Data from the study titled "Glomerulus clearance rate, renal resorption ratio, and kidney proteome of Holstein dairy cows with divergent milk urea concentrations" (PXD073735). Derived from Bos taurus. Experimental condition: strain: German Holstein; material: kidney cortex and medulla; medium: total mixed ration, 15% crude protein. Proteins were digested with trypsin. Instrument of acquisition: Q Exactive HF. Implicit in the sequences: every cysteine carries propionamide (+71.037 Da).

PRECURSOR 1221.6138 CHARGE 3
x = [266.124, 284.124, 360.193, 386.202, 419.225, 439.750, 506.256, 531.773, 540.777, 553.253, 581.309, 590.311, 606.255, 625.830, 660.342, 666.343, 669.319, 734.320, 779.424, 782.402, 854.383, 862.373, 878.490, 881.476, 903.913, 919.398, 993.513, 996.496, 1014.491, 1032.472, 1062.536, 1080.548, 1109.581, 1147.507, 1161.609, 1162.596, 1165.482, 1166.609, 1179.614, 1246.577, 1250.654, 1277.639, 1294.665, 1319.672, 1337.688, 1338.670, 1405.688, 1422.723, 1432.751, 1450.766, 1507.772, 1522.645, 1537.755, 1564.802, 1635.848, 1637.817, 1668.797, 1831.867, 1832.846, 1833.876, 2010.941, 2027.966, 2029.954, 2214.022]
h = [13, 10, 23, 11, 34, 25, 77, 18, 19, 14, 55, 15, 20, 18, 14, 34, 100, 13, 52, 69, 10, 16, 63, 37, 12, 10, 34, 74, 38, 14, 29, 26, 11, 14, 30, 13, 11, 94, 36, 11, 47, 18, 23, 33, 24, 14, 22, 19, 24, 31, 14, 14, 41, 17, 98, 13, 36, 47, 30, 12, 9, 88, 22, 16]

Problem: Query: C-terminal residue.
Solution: Lysine, K.

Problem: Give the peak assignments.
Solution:
y4: 419.225
y5: 506.256
y6: 669.319
y7: 782.402
y8: 881.476
y9: 996.496
y10: 1109.581
y11: 1166.609
y12: 1294.665
y13: 1422.723
y14: 1537.755
y15: 1668.797
y16: 1831.867
y18: 2027.966
y18(2+): 1014.491
b2: 266.124
b4: 553.253
b5: 666.343
b6: 779.424
b7: 878.490
b7(2+): 439.750
b8: 993.513
b9: 1080.548
b9(2+): 540.777
b10: 1179.614
b10(2+): 590.311
b11: 1250.654
b11(2+): 625.830
b12: 1337.688
b13: 1450.766
b14: 1507.772
b15: 1564.802
b16: 1635.848
b24(2+): 1277.639
y13-NH3: 1405.688
y18-NH3: 2010.941
b9-H2O: 1062.536
b9-H2O(2+): 531.773
b10-H2O: 1161.609
b10-NH3: 1162.596
b10-H2O(2+): 581.309
b12-H2O: 1319.672
b12-H2O(2+): 660.342
b13-H2O: 1432.751
internal-PVY: 360.193
internal-PVYMD: 606.255
internal-PVYMDQ: 734.320

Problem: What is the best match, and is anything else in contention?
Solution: HQCLLLVDSVASLGGAPVYMDQQGIDVLYSGSQK
Probability: 99%